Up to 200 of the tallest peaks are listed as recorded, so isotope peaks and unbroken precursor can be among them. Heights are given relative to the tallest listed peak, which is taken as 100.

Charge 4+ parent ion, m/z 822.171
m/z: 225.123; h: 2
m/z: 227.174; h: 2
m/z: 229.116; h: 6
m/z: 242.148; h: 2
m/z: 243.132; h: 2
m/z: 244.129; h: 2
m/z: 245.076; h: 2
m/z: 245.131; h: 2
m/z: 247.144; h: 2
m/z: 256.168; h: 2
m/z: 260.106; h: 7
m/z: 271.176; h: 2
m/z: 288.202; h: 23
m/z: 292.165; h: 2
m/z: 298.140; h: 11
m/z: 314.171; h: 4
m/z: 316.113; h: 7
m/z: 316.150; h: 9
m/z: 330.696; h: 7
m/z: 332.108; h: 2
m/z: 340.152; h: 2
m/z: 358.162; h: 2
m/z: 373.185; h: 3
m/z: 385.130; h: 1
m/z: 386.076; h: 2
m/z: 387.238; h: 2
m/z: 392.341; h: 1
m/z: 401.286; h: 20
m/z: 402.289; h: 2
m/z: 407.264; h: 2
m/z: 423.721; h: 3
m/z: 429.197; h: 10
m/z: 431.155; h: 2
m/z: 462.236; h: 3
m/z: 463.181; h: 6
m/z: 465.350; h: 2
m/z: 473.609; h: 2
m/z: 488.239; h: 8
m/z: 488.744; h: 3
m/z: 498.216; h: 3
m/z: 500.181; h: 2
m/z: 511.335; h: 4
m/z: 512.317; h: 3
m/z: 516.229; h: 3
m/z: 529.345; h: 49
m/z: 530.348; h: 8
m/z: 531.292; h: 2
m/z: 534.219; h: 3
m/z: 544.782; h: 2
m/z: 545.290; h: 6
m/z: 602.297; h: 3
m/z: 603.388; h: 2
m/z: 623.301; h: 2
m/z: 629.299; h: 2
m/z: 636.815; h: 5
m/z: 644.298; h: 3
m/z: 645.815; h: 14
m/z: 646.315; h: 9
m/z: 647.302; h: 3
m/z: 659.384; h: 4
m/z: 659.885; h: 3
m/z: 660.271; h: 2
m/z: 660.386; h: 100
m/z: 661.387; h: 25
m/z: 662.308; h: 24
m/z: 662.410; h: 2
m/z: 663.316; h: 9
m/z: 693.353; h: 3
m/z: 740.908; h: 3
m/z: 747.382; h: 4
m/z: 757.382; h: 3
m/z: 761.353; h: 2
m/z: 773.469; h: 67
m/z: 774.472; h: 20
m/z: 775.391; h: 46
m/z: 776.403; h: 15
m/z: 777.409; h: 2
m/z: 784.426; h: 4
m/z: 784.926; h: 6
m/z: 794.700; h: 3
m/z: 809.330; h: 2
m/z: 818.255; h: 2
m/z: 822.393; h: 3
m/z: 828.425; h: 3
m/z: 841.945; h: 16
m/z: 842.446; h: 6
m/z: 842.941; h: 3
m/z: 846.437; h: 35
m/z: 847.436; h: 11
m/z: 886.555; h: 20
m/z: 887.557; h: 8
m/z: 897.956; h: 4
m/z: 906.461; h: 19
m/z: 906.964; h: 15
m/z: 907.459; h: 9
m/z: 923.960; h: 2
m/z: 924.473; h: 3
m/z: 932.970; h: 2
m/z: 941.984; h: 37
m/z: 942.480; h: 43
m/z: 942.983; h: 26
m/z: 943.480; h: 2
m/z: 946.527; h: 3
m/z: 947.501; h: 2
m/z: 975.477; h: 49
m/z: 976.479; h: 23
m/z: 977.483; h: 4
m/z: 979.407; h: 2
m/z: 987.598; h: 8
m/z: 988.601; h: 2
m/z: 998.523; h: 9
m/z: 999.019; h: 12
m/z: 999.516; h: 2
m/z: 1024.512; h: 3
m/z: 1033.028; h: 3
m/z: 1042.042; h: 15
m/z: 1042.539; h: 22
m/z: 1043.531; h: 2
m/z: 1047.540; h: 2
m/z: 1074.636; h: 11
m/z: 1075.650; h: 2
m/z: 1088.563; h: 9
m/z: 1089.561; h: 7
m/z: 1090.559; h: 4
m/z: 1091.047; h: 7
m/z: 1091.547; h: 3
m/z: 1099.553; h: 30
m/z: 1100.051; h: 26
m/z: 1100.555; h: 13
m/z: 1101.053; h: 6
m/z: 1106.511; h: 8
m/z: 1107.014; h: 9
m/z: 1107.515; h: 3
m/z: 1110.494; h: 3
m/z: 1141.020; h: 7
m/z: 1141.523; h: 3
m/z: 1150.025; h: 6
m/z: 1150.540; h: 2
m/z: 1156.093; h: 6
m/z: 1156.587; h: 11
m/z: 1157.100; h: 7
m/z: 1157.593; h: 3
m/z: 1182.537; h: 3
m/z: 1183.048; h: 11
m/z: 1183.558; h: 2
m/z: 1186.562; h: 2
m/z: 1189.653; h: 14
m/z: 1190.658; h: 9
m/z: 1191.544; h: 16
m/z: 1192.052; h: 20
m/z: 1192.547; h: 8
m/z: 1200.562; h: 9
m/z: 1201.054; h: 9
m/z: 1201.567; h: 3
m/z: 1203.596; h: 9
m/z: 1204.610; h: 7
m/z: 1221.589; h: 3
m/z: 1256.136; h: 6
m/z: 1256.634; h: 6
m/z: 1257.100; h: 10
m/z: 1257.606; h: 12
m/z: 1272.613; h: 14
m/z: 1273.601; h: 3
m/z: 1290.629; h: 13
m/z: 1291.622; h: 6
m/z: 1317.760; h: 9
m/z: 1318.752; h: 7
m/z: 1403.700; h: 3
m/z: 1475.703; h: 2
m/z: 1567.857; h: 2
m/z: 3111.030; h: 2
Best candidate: KAFDEAIAELDSLAEDSYKDSTLIMQLLR
Chance of being right: 99%
Other candidates: nothing close
Mods: none | Calculated mass: 3284.6486 Da | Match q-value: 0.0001 | Neutral mass: 3284.655 Da | Residues the ladder does not order: K1-D4, E5-A6, L28-R29
Annotated peaks:
| m/z | ion |
|---|---|
| 225.123 | EL-H2O internal |
| 227.174 | LI internal |
| 229.116 | LD internal |
| 242.148 | QL internal |
| 243.132 | EL internal |
| 244.129 | KD internal |
| 245.076 | DE internal |
| 245.131 | IM internal |
| 260.106 | MQ internal |
| 271.176 | y2-NH3 |
| 288.202 | y2 |
| 292.165 | YK internal |
| 298.140 | LDS-H2O internal |
| 314.171 | EAI internal |
| 316.113 | DEA internal |
| 316.150 | LDS internal |
| 330.696 | y5^2 |
| 332.108 | EDS internal |
| 340.152 | ELD-H2O internal |
| 358.162 | ELD internal |
| 387.238 | y6^2 |
| 401.286 | y3 |
| 402.289 | y3 iso1 |
| 423.721 | b8^2 |
| 429.197 | DEAI internal |
| 462.236 | b4 |
| 463.181 | AFDE internal |
| 488.239 | b9^2 |
| 488.744 | b9^2 iso1 |
| 511.335 | y4-H2O |
| 512.317 | y4-NH3 |
| 529.345 | y4 |
| 530.348 | y4 iso1 |
| 544.782 | b10^2 |
| 602.297 | b11^2 |
| 636.815 | b12-H2O^2 |
| 644.298 | b6-H2O |
| 645.815 | b12^2 |
| 646.315 | b12^2 iso1 |
| 659.384 | y11^2 |
| 659.885 | y11^2 iso1 |
| 660.386 | y5 |
| 661.387 | y5 iso1 |
| 662.308 | b6 |
| 663.316 | b6 iso1 |
| 693.353 | b13-H2O^2 |
| 740.908 | y12^2 |
| 757.382 | b7-H2O |
| 773.469 | y6 |
| 774.472 | y6 iso1 |
| 775.391 | b7 |
| 784.426 | y13^2 |
| 784.926 | y13^2 iso1 |
| 828.425 | b8-H2O |
| 841.945 | y14^2 |
| 842.446 | y14^2 iso1 |
| 842.941 | y14^2 iso2 |
| 846.437 | b8 |
| 847.436 | b8 iso1 |
| 886.555 | y7 |
| 887.557 | y7 iso1 |
| 897.956 | y15-NH3^2 |
| 906.461 | y15^2 |
| 906.964 | y15^2 iso1 |
| 907.459 | y15^2 iso2 |
| 932.970 | y16-H2O^2 |
| 941.984 | y16^2 |
| 942.480 | y16^2 iso1 |
| 942.983 | y16^2 iso2 |
| 943.480 | y16^2 iso3 |
| 975.477 | b9 |
| 976.479 | b9 iso1 |
| 977.483 | b9 iso2 |
| 987.598 | y8 |
| 988.601 | y8 iso1 |
| 998.523 | y17^2 |
| 999.019 | y17^2 iso1 |
| 999.516 | y17^2 iso2 |
| 1033.028 | y18-H2O^2 |
| 1042.042 | y18^2 |
| 1042.539 | y18^2 iso1 |
| 1074.636 | y9 |
| 1088.563 | b10 |
| 1089.561 | b10 iso1 |
| 1090.559 | b10 iso2 |
| 1091.047 | y19-NH3^2 |
| 1091.547 | y19-NH3^2 iso1 |
| 1099.553 | y19^2 |
| 1100.051 | y19^2 iso1 |
| 1100.555 | y19^2 iso2 |
| 1101.053 | y19^2 iso3 |
| 1106.511 | b20^2 |
| 1107.014 | b20^2 iso1 |
| 1107.515 | b20^2 iso2 |
| 1141.020 | b21-H2O^2 |
| 1141.523 | b21-H2O^2 iso1 |
| 1150.025 | b21^2 |
| 1156.093 | y20^2 |
| 1156.587 | y20^2 iso1 |
| 1186.562 | b11-NH3 |
| 1189.653 | y10 |
| 1190.658 | y10 iso1 |
| 1191.544 | b22-H2O^2 |
| 1192.052 | b22-H2O^2 iso1 |
| 1192.547 | b22-H2O^2 iso2 |
| 1200.562 | b22^2 |
| 1201.054 | b22^2 iso1 |
| 1203.596 | b11 |
| 1256.136 | y22^2 |
| 1256.634 | y22^2 iso1 |
| 1257.100 | b23^2 |
| 1257.606 | b23^2 iso1 |
| 1272.613 | b12-H2O |
| 1290.629 | b12 |
| 1291.622 | b12 iso1 |
| 1317.760 | y11 |
| 1318.752 | y11 iso1 |
| 1403.700 | b13 |
| 1567.857 | y13 |

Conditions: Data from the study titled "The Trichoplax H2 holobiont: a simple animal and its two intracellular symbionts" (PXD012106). The sample originates from Trichoplax sp. H2. Digestion was done with trypsin. Instrument: Q Exactive (fragmentation by HCD).